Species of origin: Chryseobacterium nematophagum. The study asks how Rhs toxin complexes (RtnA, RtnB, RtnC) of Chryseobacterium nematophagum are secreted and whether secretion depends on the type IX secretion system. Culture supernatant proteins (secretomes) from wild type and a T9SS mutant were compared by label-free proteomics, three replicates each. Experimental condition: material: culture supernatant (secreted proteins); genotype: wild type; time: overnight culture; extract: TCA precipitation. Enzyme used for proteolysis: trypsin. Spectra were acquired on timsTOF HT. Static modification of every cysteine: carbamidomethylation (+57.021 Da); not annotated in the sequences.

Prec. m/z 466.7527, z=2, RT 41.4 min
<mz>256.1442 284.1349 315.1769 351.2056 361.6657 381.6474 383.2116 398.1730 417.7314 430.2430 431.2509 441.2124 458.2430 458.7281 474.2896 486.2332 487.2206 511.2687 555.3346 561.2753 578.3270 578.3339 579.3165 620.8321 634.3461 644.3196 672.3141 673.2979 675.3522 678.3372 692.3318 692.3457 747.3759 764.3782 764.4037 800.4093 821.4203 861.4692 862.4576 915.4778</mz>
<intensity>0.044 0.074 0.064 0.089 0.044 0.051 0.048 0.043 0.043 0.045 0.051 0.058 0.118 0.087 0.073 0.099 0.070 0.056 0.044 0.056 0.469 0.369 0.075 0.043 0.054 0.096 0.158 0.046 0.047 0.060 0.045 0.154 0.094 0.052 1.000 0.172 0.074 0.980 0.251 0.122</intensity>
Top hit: APWLNFGK
Estimated confidence: probable, 95%
Modified residues: none
Precursor mass error: -0.8 ppm
Intensity explained: 50%
Bond coverage: 4 of 7
Order not fixed by the main ion series: L4-N5, F6-K8
Fragment matches:
mz,ion
351.2056,y3
578.3270,y5
764.4037,y6
861.4692,y7
747.3759,y6-NH3
458.2430,prec-NH3²⁺
511.2687,PWLN internal